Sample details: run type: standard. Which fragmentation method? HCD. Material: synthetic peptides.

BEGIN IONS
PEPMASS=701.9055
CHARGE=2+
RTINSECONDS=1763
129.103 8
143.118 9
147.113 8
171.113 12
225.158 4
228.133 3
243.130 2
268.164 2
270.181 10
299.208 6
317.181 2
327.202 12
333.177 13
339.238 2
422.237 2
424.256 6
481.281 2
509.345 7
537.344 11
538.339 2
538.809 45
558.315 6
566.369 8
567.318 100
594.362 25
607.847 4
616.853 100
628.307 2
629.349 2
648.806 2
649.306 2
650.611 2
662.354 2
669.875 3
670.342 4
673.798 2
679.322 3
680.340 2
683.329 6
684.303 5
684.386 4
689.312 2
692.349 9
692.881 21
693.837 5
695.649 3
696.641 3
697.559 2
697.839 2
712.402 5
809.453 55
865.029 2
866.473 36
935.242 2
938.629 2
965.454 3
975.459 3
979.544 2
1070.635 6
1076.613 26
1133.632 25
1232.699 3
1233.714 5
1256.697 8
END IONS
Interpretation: GIVGPLGPPGPKGEK
Probability: 99%
Elemental formula: C64H107N17O18
Mass error: -1.1 ppm
Matched intensity: 81%
Bonds covered: 9 of 14
Residues whose order the peaks leave open: G1-I2, P9-K12, G13-E14
Interpreted peaks:
147.113,y1
333.177,y3
712.402,y7
809.453,y8
866.473,y9
1076.613,y11
538.809,y11^2
1133.632,y12
567.318,y12^2
1232.699,y13
616.853,y13^2
171.113,b2
270.181,b3
327.202,b4
424.256,b5
537.344,b6
594.362,b7
1070.635,b12
1256.697,b14
129.103,y1-H2O
481.281,y10-H2O^2
607.847,y13-H2O^2
143.118,a2
299.208,a4
509.345,a6
566.369,a7
268.164,GPL internal